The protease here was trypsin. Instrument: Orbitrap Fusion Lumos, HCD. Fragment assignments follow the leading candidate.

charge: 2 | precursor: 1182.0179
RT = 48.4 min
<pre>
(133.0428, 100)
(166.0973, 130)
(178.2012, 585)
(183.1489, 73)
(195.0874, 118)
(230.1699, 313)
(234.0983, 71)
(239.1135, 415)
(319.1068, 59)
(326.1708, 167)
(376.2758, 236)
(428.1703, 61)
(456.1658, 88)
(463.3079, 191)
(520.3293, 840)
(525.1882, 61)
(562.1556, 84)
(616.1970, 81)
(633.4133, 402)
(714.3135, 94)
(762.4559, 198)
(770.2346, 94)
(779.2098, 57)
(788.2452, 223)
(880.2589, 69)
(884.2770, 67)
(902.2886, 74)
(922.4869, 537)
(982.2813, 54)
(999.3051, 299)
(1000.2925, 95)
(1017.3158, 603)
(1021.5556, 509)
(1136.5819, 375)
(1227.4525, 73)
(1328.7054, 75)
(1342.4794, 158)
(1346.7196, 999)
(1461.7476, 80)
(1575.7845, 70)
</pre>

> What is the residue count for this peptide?
19 residues.

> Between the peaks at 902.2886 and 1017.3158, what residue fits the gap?
Taking the difference yields 115.0272, in agreement with aspartate (D), residue mass 115.0269.

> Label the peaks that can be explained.
133.0428 → C(cam) immonium
230.1699 → tag ion
239.1135 → b2
319.1068 → int TGC(+57.02)
326.1708 → int DPI
376.2758 → y1
428.1703 → a4
456.1658 → b4
463.3079 → y2
520.3293 → y3
616.1970 → b5
633.4133 → y4
714.3135 → int PIDVC(+57.02)E
762.4559 → y5
770.2346 → b7-H2O
788.2452 → b7
884.2770 → b8-H2O
902.2886 → b8
922.4869 → y6
999.3051 → b9-H2O
1000.2925 → b9-NH3
1017.3158 → b9
1021.5556 → y7
1136.5819 → y8
1227.4525 → b11
1328.7054 → y10-H2O
1342.4794 → b12
1346.7196 → y10
1461.7476 → y11
1575.7845 → y12

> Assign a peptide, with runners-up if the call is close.
HTGC(+57.02)C(+57.02)GDNDPIDVC(+57.02)EIGSK(+229.16) [0.99]